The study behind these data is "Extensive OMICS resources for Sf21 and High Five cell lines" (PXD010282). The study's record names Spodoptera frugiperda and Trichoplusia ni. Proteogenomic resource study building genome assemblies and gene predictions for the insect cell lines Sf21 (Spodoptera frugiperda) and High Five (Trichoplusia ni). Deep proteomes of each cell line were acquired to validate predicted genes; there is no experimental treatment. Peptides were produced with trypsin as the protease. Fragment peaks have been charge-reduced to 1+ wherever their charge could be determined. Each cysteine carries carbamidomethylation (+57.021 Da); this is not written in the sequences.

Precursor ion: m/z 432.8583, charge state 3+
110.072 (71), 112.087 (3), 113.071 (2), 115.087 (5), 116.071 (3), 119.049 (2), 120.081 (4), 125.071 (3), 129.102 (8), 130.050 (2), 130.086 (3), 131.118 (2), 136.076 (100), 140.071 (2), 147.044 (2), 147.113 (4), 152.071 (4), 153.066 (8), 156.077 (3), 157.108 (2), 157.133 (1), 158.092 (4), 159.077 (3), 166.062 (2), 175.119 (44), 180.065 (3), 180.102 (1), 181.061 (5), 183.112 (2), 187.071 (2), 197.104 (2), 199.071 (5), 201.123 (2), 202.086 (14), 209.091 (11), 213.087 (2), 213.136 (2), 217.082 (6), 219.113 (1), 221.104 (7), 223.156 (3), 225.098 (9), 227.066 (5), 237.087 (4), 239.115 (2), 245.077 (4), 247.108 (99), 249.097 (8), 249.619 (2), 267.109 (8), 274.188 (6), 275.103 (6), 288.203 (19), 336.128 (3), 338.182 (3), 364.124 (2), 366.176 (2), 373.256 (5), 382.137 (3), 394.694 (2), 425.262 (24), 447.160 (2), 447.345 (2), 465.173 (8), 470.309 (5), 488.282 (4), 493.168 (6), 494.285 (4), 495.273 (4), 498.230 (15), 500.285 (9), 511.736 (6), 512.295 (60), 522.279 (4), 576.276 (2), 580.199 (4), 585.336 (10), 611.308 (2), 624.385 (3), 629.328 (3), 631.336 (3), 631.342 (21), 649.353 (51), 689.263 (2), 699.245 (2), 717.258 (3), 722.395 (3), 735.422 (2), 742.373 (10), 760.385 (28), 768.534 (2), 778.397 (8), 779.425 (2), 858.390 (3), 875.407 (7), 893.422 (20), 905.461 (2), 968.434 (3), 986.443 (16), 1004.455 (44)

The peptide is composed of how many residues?
Number of residues: 10.

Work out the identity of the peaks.
175.119 is y1 +R | 288.203 is y2 +L | 425.262 is y3 +H | 213.136 is y3++ | 512.295 is y4 +S | 649.353 is y5 +H | 778.397 is y6 +E | 893.422 is y7 +D | 511.736 is y8++ +E | 275.103 is b2 +[Gln->pyro-Glu]-QY | 157.108 is y1-H2O | 158.092 is y1-NH3 | 494.285 is y4-H2O | 495.273 is y4-NH3 | 631.342 is y5-H2O | 760.385 is y6-H2O | 875.407 is y7-H2O | 1004.455 is y8-H2O | 247.108 is a2 | 197.104 is internal-HS-CO | 217.082 is internal-ED-CO | 225.098 is internal-HS | 227.066 is internal-ED-H2O | 239.115 is internal-EH-CO | 245.077 is internal-ED | 249.097 is internal-EH-H2O | 267.109 is internal-EH | 338.182 is internal-SHL | 364.124 is internal-DEH-H2O | 382.137 is internal-DEH | 110.072 is imm(H) | 112.087 is imm(R-NH3) | 136.076 is imm(Y)

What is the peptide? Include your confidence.
[Gln->pyro-Glu]-QYEDEHSHLR
Chance of being right: 0.99

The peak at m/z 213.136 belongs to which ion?
m/z 213.136 corresponds to y3++, i.e. the last 3 residues (HLR), charge 2+.

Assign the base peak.
The m/z 136.076 peak is imm(Y), meaning the immonium ion of tyrosine.